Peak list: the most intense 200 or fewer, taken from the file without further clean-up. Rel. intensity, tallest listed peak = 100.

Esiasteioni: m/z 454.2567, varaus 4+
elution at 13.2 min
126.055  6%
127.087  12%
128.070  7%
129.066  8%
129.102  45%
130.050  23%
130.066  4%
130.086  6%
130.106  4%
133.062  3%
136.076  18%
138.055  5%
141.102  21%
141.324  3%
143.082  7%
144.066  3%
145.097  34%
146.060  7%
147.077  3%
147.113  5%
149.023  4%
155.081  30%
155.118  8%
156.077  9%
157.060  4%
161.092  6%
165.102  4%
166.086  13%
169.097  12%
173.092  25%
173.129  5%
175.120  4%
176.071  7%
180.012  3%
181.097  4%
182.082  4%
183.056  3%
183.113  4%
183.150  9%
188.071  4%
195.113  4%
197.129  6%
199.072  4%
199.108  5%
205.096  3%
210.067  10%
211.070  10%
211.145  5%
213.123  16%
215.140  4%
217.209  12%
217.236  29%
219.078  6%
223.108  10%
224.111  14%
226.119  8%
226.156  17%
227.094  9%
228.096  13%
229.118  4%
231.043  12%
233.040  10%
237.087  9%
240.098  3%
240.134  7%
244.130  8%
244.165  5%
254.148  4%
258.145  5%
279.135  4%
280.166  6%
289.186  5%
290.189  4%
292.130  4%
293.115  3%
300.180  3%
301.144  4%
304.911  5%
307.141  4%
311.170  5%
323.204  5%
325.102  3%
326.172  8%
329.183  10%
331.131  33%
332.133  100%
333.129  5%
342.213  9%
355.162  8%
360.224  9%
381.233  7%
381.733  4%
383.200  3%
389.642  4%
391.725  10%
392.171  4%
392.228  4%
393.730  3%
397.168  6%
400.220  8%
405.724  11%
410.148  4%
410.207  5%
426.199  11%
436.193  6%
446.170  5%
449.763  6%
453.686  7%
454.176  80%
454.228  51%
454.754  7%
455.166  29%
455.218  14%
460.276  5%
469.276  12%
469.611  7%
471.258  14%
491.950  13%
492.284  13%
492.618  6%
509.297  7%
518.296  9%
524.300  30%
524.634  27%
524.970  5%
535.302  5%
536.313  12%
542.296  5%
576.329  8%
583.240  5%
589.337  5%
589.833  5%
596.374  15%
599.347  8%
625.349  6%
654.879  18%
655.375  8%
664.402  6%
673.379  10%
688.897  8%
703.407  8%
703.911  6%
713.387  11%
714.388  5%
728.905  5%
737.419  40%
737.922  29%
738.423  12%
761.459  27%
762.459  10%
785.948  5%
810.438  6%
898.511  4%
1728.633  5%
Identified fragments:
ion	m/z
y1 +F	166.09
y4 +KEL	536.31
y5 +K	664.40
y6 +P	761.46
y6^2+	381.23
y7 +H	898.51
y7^2+	449.76
y7^3+	300.18
y8^2+ +H	518.30
y11^2+ +KVN	688.90
y12^2+ +P	737.42
y12^3+	491.95
y13^2+ +P	785.95
y13^3+	524.30
b2 +AT	173.09
b3 +A	244.13
y12-17^2+	728.91
b2-18	155.08
b3-18	226.12
a2	145.10
internal KVN	342.21
internal PKVNH	576.33
internal PKKEL	596.37
internal PPKVNH	673.38
internal PKVNHH	713.39
y6^2+ M+1	381.73
y12^3+ M+1	492.28
y12^3+ M+2	492.62
y13^3+ M+1	524.63
y13^3+ M+2	524.97
internal PKVNHH M+1	714.39
y12^2+ M+1	737.92
y12^2+ M+2	738.42
y6 M+1	762.46
Proposed peptides:
- ATAPPKVNHHPKKELF (0.99)
Modified residues: none
Formula: C84H132N24O21
Protein: Protein NATD1 (HERILL_LOCUS1163, A0A7R8YLS9)
Location: 60-75
Taxon: Hermetia illucens
Observed mass: 1812.998 Da
Residues whose order the peaks leave open: A1-T2, K6-N8, K13-L15

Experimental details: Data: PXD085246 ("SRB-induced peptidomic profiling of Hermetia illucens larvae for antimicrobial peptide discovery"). This one is from Hermetia illucens. Conditions of this sample: material: whole larvae; time: fifth-instar larvae, 24 h after challenge; treatment: untreated control; extract: 8 M urea lysate, ultrafiltration filtrate (peptides). No protease step here; the peptides were measured undigested. Instrument: Q Exactive HF-X; fragmentation: HCD.